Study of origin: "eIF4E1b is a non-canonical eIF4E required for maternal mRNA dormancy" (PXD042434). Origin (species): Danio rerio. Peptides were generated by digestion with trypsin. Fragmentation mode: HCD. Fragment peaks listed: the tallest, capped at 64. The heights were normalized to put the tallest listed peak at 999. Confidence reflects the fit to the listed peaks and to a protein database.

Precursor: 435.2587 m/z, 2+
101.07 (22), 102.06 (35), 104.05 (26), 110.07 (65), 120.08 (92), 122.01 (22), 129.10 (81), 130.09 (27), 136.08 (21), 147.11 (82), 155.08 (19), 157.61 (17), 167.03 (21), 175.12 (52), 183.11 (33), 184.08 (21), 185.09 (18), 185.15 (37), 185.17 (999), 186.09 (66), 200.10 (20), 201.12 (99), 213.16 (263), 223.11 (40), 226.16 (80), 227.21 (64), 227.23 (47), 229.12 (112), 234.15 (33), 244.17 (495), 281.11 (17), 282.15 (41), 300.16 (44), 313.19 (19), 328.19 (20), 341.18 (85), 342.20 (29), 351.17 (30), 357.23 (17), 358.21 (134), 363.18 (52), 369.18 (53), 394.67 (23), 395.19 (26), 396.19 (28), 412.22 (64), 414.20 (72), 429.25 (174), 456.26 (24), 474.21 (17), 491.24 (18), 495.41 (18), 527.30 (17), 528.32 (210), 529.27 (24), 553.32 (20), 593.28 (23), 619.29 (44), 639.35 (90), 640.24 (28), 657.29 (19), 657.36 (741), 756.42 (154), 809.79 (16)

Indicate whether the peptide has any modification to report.
No.

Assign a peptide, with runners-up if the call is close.
LVEVANPK
Probability: 0.99

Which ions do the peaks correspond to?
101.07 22 ?
102.06 35 imm(E)
104.05 26 ?
110.07 65 ?
120.08 92 ?
122.01 22 ?
129.10 81 y1-H2O
130.09 27 y1-NH3
136.08 21 ?
147.11 82 y1
155.08 19 ?
157.61 17 ?
167.03 21 ?
175.12 52 ?
183.11 33 ?
184.08 21 ?
185.09 18 ?
185.15 37 ?
185.17 999 a2
186.09 66 AN internal
200.10 20 ?
201.12 99 VE-CO internal
213.16 263 b2
223.11 40 ?
226.16 80 y2-H2O
227.21 64 ?
227.23 47 ?
229.12 112 VE internal
234.15 33 ?
244.17 495 y2
281.11 17 ?
282.15 41 EVA-H2O internal
300.16 44 EVA internal
313.19 19 ?
328.19 20 VEV internal
341.18 85 y3-NH3
342.20 29 b3
351.17 30 ?
357.23 17 ?
358.21 134 y3
363.18 52 ?
369.18 53 ?
394.67 23 ?
395.19 26 ?
396.19 28 ?
412.22 64 y4-NH3
414.20 72 EVAN internal
429.25 174 y4
456.26 24 ?
474.21 17 ?
491.24 18 ?
495.41 18 ?
527.30 17 ?
528.32 210 y5
529.27 24 ?
553.32 20 ?
593.28 23 ?
619.29 44 ?
639.35 90 y6-H2O
640.24 28 ?
657.29 19 ?
657.36 741 y6
756.42 154 y7
809.79 16 ?

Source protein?
NADH dehydrogenase [ubiquinone] 1 alpha subcomplex assembly factor 2 (ndufaf2, A9C3R5), residues 47 to 54.